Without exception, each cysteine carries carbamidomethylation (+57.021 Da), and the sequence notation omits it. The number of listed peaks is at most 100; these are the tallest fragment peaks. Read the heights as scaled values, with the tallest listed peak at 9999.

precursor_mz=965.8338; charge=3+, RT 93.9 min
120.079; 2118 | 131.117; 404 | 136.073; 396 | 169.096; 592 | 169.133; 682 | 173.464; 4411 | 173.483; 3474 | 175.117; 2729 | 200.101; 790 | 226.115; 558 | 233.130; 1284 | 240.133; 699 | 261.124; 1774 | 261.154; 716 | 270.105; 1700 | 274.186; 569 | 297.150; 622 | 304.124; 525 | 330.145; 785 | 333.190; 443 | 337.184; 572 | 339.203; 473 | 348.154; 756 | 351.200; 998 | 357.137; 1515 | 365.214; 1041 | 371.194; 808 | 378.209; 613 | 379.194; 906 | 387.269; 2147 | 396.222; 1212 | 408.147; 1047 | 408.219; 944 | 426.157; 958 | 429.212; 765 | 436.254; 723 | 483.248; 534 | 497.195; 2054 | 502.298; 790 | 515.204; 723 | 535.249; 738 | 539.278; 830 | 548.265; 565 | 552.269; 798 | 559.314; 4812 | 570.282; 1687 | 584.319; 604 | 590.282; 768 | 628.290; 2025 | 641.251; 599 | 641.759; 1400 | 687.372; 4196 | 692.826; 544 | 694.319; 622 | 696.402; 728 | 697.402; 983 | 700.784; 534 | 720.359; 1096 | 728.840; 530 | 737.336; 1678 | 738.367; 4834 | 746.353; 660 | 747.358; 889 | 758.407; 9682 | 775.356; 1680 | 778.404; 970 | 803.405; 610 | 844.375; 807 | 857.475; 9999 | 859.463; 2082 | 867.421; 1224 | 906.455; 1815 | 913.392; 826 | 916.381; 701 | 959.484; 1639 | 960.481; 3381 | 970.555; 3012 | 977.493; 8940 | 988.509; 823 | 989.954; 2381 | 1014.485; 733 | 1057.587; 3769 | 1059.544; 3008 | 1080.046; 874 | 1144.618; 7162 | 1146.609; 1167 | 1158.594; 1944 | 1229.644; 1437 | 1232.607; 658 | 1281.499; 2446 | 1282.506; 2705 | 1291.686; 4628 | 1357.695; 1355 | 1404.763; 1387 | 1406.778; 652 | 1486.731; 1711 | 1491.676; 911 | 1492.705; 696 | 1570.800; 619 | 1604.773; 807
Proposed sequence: QAPVSSPAPAAPGDSSALFSSIVAQGDLVR
Confidence: firm, 99%
Alternatives: none close
Modifications: none
Chemical formula: C126H203N35O43
Theoretical neutral mass: 2894.4774 Da
Share of listed intensity explained: 56%
Fragment matches: 175.117 [y1], 274.186 [y2], 387.269 [y3], 502.298 [y4], 559.314 [y5], 687.372 [y6], 758.407 [y7], 857.475 [y8], 970.555 [y9], 1057.587 [y10], 1144.618 [y11], 1291.686 [y12], 1404.763 [y13], 200.101 [b2], 297.150 [b3], 396.222 [b4], 483.248 [b5], 570.282 [b6], 738.367 [b8], 906.455 [b10], 977.493 [b11], 1491.676 [b17], 1604.773 [b18], 371.194 [y7-NH3++], 378.209 [b4-H2O], 379.194 [b4-NH3], 552.269 [b6-H2O], 720.359 [b8-H2O], 959.484 [b11-H2O], 169.096 [int(AP)], 226.115 [int(APG)], 240.133 [int(APA)], 270.105 [int(PGD)], 337.184 [int(PAPA)], 357.137 [int(PGDS)], 408.219 [int(PAPAA)], 515.204 [int(PGDSSA)], 539.278 [int(PVSSPA)], 120.079 [imm F]

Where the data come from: Species of origin: Labeo rohita. Sample details: material: intestine tissue; treatment: vehicle (PBS injection); time: 48 hours post infection. The protein sample was treated with trypsin for digestion. Measured on Orbitrap Fusion (HCD).